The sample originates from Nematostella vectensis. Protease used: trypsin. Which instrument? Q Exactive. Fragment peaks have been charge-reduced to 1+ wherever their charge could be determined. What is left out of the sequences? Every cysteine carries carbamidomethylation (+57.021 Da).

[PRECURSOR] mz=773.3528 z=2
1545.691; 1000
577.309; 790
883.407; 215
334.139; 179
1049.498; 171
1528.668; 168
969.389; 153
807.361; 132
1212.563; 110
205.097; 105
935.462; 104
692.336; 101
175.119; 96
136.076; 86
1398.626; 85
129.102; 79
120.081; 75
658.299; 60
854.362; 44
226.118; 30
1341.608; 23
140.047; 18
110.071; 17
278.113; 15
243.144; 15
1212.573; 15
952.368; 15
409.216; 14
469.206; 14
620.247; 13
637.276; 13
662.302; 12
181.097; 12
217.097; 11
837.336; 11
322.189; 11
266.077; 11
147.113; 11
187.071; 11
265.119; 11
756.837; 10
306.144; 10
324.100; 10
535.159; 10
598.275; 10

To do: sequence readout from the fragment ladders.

The precursor at m/z 773.3528, charge 2+, has a neutral mass of 1544.691 Da.

The y-ion series, read from the C-terminus, with a start of 19.018 (water plus a proton):
y1 175.119: +156.101 = R
y2 322.189: +147.070 = F
y3 409.216: +87.027 = S
y5 577.309: +168.093 = a gap consistent with A + P
y6 692.336: +115.027 = D
y7 807.361: +115.025 = D
y8 935.462: +128.101 = K
y9 1049.498: +114.036 = N
y10 1212.563: +163.065 = Y
y11 1341.608: +129.045 = E
y12 1398.626: +57.018 = G
From the last y ion up to MH+: 147.07 = F

Take a proton (1.007) as the start and read the b series from the N-terminus:
b2 205.097: +204.090 = a gap consistent with F + G
b3 334.139: +129.042 = E
b ion 854.362: +520.223 = a stretch of undetermined residues
b ion 969.389: +115.027 = D

Putting the steps together: FGEYNKDD(168.093 Da)SFR. This is not a full sequence.

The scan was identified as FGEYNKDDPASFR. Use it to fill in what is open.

PA accounts for the 168.093 gap (calc. 168.090).
Its calculated mass is 1544.690 Da, and the precursor gives 1544.691.

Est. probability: 0.99
Labelled peaks: 120.081 is imm F, 136.076 is imm Y, 175.119 is y1, 187.071 is GE internal, 205.097 is b2, 243.144 is NK internal, 278.113 is YN internal, 306.144 is a3, 322.189 is y2, 334.139 is b3, 409.216 is y3, 577.309 is y5, 598.275 is y10-NH3^2+, 662.302 is y11-H2O^2+, 692.336 is y6, 807.361 is y7, 837.336 is b7-NH3, 854.362 is b7, 935.462 is y8, 952.368 is b8-NH3, 969.389 is b8, 1049.498 is y9, 1212.563 is y10, 1341.608 is y11, 1398.626 is y12, 1545.691 is prec